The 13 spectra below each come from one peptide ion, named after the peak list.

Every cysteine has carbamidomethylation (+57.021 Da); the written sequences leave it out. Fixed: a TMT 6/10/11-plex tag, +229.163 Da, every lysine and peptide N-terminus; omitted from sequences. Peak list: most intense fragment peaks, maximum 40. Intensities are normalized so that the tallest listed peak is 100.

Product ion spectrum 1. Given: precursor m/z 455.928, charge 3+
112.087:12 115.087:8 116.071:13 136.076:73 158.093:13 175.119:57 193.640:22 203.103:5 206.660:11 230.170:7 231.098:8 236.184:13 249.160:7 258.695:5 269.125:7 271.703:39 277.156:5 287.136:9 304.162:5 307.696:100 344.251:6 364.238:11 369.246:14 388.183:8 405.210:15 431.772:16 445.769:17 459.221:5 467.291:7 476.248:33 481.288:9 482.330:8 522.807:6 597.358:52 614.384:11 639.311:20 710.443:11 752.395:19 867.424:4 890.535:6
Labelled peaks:
175.119: y1+
304.162: y2+
405.210: y3+
476.248: y4+
639.311: y5+
752.395: y6+
867.424: y7+
193.640: b1++
614.384: b3+
307.696: b3++
364.238: b4++
890.535: b5+
445.769: b5++
481.288: b6++
158.093: y1-NH3+
287.136: y2-NH3+
388.183: y3-NH3+
459.221: y4-NH3+
482.330: b2-NH3+
597.358: b3-NH3+
710.443: b4-NH3+
522.807: b7-H2O++
203.103: int TE-CO
231.098: int TE
249.160: int LY-CO
277.156: int LY
112.087: R-NH3 immonium
136.076: Y immonium
230.170: tag ion
Top hit: RLDLYATER (near certain)
Modifications: only the fixed ones
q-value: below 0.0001

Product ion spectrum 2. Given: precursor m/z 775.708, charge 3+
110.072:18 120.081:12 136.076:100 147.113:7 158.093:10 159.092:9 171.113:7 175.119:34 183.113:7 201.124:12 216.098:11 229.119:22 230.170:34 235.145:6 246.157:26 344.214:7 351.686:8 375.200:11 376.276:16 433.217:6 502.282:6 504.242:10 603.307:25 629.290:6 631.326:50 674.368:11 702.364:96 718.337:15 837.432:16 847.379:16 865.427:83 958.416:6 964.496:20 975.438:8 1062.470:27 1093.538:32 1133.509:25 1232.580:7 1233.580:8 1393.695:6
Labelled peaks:
175.119: y1+
246.157: y2+
375.200: y3+
504.242: y4+
603.307: y5+
718.337: y6+
847.379: y7+
975.438: y8+
1062.470: y9+
1133.509: y10+
1232.580: y11+
344.214: b1+
502.282: b3+
631.326: b4+
702.364: b5+
865.427: b6+
964.496: b7+
1093.538: b8+
158.093: y1-NH3+
958.416: y8-NH3+
674.368: a5+
837.432: a6+
171.113: int VA
201.124: int VE-CO
216.098: int SQ
229.119: int VE
136.076: Y immonium
230.170: tag ion
1233.580: y11+ isotope
Top hit: NTGEAYVEVASQEDVEEAR (near certain)
Modifications: only the fixed ones
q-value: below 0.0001

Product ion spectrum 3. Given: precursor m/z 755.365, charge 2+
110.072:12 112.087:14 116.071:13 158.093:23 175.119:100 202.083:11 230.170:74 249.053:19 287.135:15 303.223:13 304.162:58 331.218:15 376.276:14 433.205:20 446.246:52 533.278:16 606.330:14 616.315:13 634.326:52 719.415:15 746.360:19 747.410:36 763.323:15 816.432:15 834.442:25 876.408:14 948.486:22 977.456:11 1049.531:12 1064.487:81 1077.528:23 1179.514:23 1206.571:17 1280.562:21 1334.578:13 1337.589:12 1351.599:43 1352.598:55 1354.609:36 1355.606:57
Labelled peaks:
175.119: y1+
304.162: y2+
433.205: y3+
763.323: y6+
876.408: y7+
977.456: y8+
1064.487: y9+
1179.514: y10+
331.218: b1+
446.246: b2+
533.278: b3+
634.326: b4+
747.410: b5+
834.442: b6+
948.486: b7+
1077.528: b8+
1206.571: b9+
158.093: y1-NH3+
287.135: y2-NH3+
616.315: b4-H2O+
816.432: b6-H2O+
303.223: a1+
606.330: a4+
719.415: a5+
1049.531: a8+
746.360: precursor-H2O++
202.083: int SN
112.087: R-NH3 immonium
230.170: tag ion
Top hit: TDSTLSNEEER (near certain)
Modifications: only the fixed ones
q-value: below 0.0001

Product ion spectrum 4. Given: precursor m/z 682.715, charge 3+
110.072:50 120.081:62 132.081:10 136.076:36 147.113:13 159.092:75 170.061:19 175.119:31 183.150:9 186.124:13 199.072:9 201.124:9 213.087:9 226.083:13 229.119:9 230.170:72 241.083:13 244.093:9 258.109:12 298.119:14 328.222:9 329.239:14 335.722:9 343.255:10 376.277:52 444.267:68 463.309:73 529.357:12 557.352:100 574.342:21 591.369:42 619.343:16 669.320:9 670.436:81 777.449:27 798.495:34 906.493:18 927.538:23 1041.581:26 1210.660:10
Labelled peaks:
376.277: y1+
463.309: y2+
591.369: y3+
777.449: y4+
906.493: y5+
329.239: b1+
444.267: b2+
557.352: b3+
670.436: b4+
798.495: b5+
927.538: b6+
1041.581: b7+
574.342: y3-NH3+
529.357: a3+
201.124: int DI-CO
226.083: int EN-H2O
229.119: int DI
244.093: int EN
258.109: int QE
159.092: W immonium
230.170: tag ion
Top hit: VDIIQENVEWQSK (near certain)
Modifications: only the fixed ones
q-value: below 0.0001

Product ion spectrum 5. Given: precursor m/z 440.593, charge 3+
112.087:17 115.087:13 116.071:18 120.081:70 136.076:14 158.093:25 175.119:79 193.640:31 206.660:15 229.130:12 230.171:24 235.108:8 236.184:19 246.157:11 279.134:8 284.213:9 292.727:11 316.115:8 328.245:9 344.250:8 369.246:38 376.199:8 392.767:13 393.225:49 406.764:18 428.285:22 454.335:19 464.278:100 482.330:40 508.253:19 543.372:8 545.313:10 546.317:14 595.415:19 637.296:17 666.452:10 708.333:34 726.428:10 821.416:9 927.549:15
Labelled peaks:
175.119: y1+
246.157: y2+
393.225: y3+
508.253: y4+
637.296: y5+
708.333: y6+
821.416: y7+
193.640: b1++
406.764: b5++
927.549: b6+
464.278: b6++
158.093: y1-NH3+
229.130: y2-NH3+
376.199: y3-NH3+
482.330: b2-NH3+
595.415: b3-NH3+
666.452: b4-NH3+
316.115: int AED
112.087: R-NH3 immonium
120.081: F immonium
230.171: tag ion
Top hit: RLIAEDFAR (near certain)
Modifications: only the fixed ones
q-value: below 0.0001

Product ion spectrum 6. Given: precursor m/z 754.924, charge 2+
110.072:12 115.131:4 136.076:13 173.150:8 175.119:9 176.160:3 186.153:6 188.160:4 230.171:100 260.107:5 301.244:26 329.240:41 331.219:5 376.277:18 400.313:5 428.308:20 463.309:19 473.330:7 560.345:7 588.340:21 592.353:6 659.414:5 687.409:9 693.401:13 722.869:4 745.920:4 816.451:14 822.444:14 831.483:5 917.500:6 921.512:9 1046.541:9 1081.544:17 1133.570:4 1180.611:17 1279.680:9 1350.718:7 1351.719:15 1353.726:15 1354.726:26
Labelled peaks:
376.277: y1+
463.309: y2+
592.353: y3+
693.401: y4+
822.444: y5+
921.512: y6+
1081.544: y7+
1180.611: y8+
329.240: b1+
428.308: b2+
588.340: b3+
687.409: b4+
816.451: b5+
917.500: b6+
1046.541: b7+
1133.570: b8+
301.244: a1+
400.313: a2+
560.345: a3+
659.414: a4+
745.920: precursor-H2O++
260.107: int VC
230.171: tag ion
Top hit: VVCVETESK (near certain)
Modifications: only the fixed ones
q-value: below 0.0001

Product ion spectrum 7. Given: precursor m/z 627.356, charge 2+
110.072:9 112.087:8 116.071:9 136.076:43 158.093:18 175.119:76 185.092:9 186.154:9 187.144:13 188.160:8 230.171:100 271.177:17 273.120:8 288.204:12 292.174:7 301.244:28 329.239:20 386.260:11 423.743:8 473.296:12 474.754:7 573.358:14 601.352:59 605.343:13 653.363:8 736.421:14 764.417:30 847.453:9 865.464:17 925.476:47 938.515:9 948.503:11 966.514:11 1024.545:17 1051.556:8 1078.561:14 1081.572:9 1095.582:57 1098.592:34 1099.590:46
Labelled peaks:
175.119: y1+
288.204: y2+
653.363: y5+
925.476: y8+
329.239: b1+
386.260: b2+
473.296: b3+
601.352: b4+
764.417: b5+
865.464: b6+
966.514: b7+
158.093: y1-NH3+
271.177: y2-NH3+
847.453: b6-H2O+
948.503: b7-H2O+
301.244: a1+
573.358: a4+
736.421: a5+
938.515: a7+
273.120: int GSQ
112.087: R-NH3 immonium
136.076: Y immonium
230.171: tag ion
Top hit: VGSQYTTLR (near certain)
Modifications: only the fixed ones
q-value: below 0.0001

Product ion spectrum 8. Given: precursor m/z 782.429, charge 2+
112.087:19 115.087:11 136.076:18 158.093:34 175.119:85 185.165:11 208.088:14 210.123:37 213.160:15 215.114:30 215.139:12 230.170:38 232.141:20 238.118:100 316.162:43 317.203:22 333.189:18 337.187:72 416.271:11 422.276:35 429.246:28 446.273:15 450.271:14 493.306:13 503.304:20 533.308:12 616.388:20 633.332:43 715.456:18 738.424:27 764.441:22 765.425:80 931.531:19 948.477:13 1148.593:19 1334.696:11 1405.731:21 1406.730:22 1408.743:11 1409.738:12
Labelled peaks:
175.119: y1+
633.332: y6+
948.477: y9+
1148.593: y11+
317.203: b1+
416.271: b2+
503.304: b3+
616.388: b4+
715.456: b5+
931.531: b7+
158.093: y1-NH3+
112.087: R-NH3 immonium
230.170: tag ion
Top hit: SVSIVTDQAGTTR (near certain)
Modifications: only the fixed ones
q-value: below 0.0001

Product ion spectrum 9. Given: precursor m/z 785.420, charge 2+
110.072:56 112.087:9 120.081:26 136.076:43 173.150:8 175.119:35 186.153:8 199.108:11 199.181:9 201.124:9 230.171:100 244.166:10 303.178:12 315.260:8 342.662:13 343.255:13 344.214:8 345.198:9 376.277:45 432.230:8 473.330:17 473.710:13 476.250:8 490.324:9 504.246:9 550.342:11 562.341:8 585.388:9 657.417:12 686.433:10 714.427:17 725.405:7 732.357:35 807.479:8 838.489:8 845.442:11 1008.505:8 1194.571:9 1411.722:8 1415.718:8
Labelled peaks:
376.277: y1+
562.341: y3+
725.405: y4+
838.489: y5+
344.214: b1+
504.246: b2+
732.357: b4+
845.442: b5+
1008.505: b6+
1194.571: b8+
476.250: a2+
136.076: Y immonium
230.171: tag ion
Top hit: NCLDLYADK (near certain)
Modifications: only the fixed ones
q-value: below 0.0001

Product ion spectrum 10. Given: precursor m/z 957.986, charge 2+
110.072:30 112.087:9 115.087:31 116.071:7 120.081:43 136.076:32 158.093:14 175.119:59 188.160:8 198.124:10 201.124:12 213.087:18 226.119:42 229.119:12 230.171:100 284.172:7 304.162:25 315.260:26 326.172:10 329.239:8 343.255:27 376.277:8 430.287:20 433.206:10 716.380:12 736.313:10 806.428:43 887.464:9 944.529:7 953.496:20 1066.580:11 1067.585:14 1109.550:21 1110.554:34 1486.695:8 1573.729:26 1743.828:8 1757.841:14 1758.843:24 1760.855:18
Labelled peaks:
175.119: y1+
304.162: y2+
433.206: y3+
736.313: y6+
1109.550: y9+
343.255: b1+
430.287: b2+
806.428: b5+
953.496: b6+
1066.580: b7+
158.093: y1-NH3+
315.260: a1+
112.087: R-NH3 immonium
120.081: F immonium
230.171: tag ion
1067.585: b7+ isotope
Top hit: LSFNDFLLSSEEER (near certain)
Modifications: only the fixed ones
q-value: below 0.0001

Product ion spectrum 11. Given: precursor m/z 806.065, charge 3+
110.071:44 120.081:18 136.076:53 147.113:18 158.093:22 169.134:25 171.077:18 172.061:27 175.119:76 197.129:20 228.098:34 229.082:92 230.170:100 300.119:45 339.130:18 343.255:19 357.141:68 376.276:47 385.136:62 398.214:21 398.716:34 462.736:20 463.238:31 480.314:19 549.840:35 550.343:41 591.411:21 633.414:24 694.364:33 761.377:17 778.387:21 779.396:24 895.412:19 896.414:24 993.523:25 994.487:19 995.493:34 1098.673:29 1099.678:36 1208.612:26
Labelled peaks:
175.119: y1+
895.412: y9+
994.487: y10+
343.255: b1+
480.314: b2+
398.214: b5++
462.736: b6++
995.493: b7+
158.093: y1-NH3+
110.071: H immonium
230.170: tag ion
Top hit: LHAEDEAQEGIVSSSGESSVR (very likely)
Modifications: only the fixed ones
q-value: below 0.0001

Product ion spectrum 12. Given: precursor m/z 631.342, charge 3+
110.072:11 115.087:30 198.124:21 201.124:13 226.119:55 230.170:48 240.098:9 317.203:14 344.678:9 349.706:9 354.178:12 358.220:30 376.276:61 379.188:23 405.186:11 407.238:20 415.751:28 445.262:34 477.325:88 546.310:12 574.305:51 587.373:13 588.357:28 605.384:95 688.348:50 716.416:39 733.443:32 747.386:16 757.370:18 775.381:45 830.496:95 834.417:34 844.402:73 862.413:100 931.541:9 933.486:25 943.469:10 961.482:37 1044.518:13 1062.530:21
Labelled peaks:
376.276: y1+
477.325: y2+
605.384: y3+
733.443: y4+
830.496: y5+
415.751: y5++
931.541: y6+
317.203: b1+
445.262: b2+
574.305: b3+
688.348: b4+
775.381: b5+
862.413: b6+
961.482: b7+
1062.530: b8+
587.373: y3-H2O+
588.357: y3-NH3+
716.416: y4-NH3+
358.220: y4-H2O++
407.238: y5-NH3++
757.370: b5-H2O+
844.402: b6-H2O+
943.469: b7-H2O+
1044.518: b8-H2O+
546.310: a3+
747.386: a5+
834.417: a6+
933.486: a7+
198.124: int PQ-CO
201.124: int VT
226.119: int PQ
354.178: int PQQ
230.170: tag ion
Top hit: SQENSSVTPQQTK (near certain)
Modifications: only the fixed ones
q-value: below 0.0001

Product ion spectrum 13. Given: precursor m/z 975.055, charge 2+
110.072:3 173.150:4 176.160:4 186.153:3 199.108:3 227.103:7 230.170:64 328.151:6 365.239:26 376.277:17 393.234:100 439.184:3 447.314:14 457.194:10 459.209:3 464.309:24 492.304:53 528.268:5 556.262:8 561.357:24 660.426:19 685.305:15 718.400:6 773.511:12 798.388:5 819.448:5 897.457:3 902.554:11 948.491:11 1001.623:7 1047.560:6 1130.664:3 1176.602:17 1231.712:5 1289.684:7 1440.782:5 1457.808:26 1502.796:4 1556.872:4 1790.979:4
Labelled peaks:
376.277: y1+
447.314: y2+
561.357: y3+
660.426: y4+
773.511: y5+
902.554: y6+
1001.623: y7+
1130.664: y8+
1231.712: y9+
1457.808: y11+
1556.872: y12+
393.234: b1+
492.304: b2+
718.400: b4+
819.448: b5+
948.491: b6+
1047.560: b7+
1176.602: b8+
1289.684: b9+
1502.796: b11+
1440.782: y11-NH3+
365.239: a1+
464.309: a2+
199.108: int PE-CO
227.103: int PE
328.151: int PET
457.194: int PETE
459.209: int ETEV
556.262: int PETEV
685.305: int PETEVE
230.170: tag ion
Top hit: YVPETEVEIVNAK (near certain)
Modifications: only the fixed ones
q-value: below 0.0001

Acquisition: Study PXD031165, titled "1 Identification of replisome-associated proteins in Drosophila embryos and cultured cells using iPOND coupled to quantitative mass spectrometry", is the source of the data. Biological source: Drosophila melanogaster. Experimental condition: extract: iPOND streptavidin pull-down of EdU-labelled nascent chromatin; multiplexed conditions: EdU pulse and thymidine chase replicates. Digestion was done with trypsin. Tandem mass spectra were obtained by HCD.